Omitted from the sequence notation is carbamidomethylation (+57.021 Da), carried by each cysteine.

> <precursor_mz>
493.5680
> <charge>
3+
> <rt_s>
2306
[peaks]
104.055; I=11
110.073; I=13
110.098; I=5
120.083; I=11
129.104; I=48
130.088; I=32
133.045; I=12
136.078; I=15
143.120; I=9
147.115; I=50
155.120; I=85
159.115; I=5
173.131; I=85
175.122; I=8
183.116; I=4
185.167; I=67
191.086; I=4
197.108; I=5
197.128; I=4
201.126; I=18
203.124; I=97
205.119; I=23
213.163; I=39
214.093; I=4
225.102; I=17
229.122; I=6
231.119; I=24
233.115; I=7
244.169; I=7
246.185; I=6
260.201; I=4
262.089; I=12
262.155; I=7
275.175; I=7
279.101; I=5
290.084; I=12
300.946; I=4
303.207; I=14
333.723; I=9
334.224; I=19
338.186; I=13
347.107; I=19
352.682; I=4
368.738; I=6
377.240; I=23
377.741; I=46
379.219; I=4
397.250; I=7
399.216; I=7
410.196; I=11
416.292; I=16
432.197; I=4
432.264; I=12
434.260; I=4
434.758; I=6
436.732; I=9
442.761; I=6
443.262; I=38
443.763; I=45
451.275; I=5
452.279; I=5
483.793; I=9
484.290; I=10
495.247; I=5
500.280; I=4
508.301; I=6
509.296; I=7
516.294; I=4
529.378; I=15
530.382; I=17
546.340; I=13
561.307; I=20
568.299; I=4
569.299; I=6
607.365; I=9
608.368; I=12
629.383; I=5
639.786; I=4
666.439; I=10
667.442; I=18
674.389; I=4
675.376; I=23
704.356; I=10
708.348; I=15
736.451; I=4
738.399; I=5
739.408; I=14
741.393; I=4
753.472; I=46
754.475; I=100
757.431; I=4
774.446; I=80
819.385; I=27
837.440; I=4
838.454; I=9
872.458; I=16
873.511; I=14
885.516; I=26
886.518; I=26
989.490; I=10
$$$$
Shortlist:
1. SICEGLN[Deamidated]GTFHSR, probability 75%
Measured neutral mass: 1477.682 Da
Fragment assignments: 110.073 -> H immonium, 120.083 -> F immonium, 133.045 -> C(cam) immonium, 173.131 -> a2, 175.122 -> y1, 183.116 -> b2-H2O, 201.126 -> b2, 262.155 -> y2, 352.682 -> y6^2, 399.216 -> y3, 410.196 -> y7^2, 495.247 -> y9^2, 639.786 -> y11^2, 704.356 -> y6, 819.385 -> y7, 989.490 -> y9

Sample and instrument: Recorded for this sample: material: bacterial cells; medium: meat simulation medium; time: exponential growth phase. Cleavage enzyme: trypsin. These are HCD spectra acquired on Q Exactive HF-X.